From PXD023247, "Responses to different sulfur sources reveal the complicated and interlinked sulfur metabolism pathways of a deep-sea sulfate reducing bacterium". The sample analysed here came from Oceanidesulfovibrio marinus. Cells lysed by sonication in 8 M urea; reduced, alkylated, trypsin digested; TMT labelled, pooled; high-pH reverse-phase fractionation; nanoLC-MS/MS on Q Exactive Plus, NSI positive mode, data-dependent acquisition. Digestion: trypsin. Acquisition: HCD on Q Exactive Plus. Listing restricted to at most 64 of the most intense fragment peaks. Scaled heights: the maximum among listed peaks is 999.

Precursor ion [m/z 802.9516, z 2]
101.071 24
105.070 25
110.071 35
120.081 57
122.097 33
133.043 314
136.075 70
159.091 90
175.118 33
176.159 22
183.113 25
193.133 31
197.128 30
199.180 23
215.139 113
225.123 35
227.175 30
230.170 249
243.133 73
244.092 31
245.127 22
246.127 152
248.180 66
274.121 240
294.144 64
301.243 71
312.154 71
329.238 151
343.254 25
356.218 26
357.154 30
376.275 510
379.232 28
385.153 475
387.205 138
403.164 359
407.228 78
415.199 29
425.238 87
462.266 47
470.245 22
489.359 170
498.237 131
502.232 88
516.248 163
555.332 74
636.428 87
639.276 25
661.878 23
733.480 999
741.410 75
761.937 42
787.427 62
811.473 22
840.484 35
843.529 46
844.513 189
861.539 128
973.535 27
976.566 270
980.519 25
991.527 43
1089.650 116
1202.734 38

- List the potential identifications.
  EIC[Carbamidomethyl]LLDQPFIK[TMT6plex]
Probability correct: 99%

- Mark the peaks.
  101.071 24 imm(Q)
105.070 25 ?
110.071 35 ?
120.081 57 imm(F)
122.097 33 ?
133.043 314 imm(C(cam))
136.075 70 ?
159.091 90 ?
175.118 33 ?
176.159 22 ?
183.113 25 ?
193.133 31 ?
197.128 30 ?
199.180 23 internal LL-CO
215.139 113 a2
225.123 35 b2-H2O
227.175 30 internal LL
230.170 249 whole tag
243.133 73 b2
244.092 31 internal DQ
245.127 22 internal PF
246.127 152 internal IC[Carbamidomethyl]-CO
248.180 66 ?
274.121 240 internal IC[Carbamidomethyl]
294.144 64 ?
301.243 71 ?
312.154 71 ?
329.238 151 ?
343.254 25 ?
356.218 26 ?
357.154 30 ?
376.275 510 y1
379.232 28 ?
385.153 475 b3-H2O
387.205 138 internal IC[Carbamidomethyl]L
403.164 359 b3
407.228 78 ?
415.199 29 ?
425.238 87 ?
462.266 47 ?
470.245 22 ?
489.359 170 y2
498.237 131 b4-H2O
502.232 88 internal C[Carbamidomethyl]LLD
516.248 163 b4
555.332 74 ?
636.428 87 y3
639.276 25 ?
661.878 23 ?
733.480 999 y4
741.410 75 ?
761.937 42 ?
787.427 62 ?
811.473 22 ?
840.484 35 ?
843.529 46 ?
844.513 189 y5-NH3
861.539 128 y5
973.535 27 ?
976.566 270 y6
980.519 25 ?
991.527 43 ?
1089.650 116 y7
1202.734 38 y8

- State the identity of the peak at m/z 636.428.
  The annotation at m/z 636.428 is y3, which stands for the last 3 residues (FIK), charge 1+.

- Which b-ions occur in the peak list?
  b2, b3 and b4.

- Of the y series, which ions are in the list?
  y1, y2, y3, y4, y5, y6, y7 and y8.

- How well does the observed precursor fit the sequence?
  Against the calculated m/z of 802.9496, the error is +2.5 ppm.